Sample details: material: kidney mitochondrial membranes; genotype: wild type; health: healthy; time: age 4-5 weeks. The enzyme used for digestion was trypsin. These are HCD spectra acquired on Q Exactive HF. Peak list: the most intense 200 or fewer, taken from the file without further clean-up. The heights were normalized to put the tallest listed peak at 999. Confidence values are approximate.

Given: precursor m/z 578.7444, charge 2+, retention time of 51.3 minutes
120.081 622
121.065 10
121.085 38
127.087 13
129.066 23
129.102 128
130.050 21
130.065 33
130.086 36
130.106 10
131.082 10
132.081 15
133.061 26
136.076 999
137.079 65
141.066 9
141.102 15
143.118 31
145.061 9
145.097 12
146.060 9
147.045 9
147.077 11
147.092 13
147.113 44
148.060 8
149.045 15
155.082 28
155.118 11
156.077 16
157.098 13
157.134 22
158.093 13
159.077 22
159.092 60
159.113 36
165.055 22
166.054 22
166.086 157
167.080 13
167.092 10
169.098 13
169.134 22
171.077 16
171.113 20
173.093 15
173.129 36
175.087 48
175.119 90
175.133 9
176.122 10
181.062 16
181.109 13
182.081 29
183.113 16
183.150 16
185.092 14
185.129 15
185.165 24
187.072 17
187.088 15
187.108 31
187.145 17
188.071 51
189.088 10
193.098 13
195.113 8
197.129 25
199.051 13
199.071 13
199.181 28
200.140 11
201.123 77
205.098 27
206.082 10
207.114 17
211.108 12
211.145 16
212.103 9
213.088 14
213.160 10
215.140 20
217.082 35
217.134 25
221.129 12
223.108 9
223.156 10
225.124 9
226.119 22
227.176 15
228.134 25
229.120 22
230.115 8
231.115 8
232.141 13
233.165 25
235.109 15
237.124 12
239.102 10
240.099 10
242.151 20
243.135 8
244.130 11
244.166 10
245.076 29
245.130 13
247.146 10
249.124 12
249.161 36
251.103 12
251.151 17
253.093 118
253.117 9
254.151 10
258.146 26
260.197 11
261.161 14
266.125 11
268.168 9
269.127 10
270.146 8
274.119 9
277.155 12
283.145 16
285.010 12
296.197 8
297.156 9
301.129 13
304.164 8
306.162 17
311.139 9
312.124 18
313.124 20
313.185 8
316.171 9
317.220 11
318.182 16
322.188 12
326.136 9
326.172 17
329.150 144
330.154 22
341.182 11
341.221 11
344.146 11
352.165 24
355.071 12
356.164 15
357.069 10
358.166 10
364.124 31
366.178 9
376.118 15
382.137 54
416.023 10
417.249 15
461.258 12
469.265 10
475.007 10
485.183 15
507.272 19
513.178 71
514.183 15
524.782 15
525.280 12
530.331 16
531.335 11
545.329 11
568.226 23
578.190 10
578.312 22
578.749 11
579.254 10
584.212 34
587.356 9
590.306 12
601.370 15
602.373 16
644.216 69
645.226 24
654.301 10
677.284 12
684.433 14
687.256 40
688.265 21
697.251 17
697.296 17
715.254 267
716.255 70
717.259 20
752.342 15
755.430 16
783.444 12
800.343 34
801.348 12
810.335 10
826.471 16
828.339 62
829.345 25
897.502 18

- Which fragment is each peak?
  * 136.076 = Imm-Y
* 120.081 = Imm-F
* 715.254 = b6
* 166.086 = y1
* 329.150 = y2
* 253.093 = b2
* 513.178 = b4
* 716.255 = b6+i
* 644.216 = b5
* 137.079 = Imm-Y+i
* 828.339 = b7
* 382.137 = b3
* 687.256 = a6
* 121.085 = Imm-F+i
* 249.161 = internal-IY-CO
* 217.082 = internal-DE-CO
* 800.343 = a7
* 364.124 = b3-H2O
* 245.076 = internal-DE
* 829.345 = b7+i
* 157.134 = internal-AI-CO
* 330.154 = y2+i
* 688.265 = a6+i
* 717.259 = b6+2i
* 376.118 = internal-DEM
* 185.129 = internal-AI
* 485.183 = a4
* 514.183 = b4+i
* 277.155 = internal-IY
* 801.348 = a7+i
* 167.092 = y1+i
* 810.335 = b7-H2O
* 316.171 = internal-MAI
* 311.139 = y2-H2O

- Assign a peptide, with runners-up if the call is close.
  HDEMMAIYF
Posterior probability: 99%
Alternatives: none

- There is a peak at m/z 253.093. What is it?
  m/z 253.093 corresponds to b2, i.e. the first 2 residues (HD), charge 1+.

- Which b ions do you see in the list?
  b2, b3, b4, b5, b6 and b7.

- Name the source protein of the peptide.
  Acyl-coenzyme A synthetase ACSM3, mitochondrial (Acsm3, Q3UNX5), residues 220 to 228.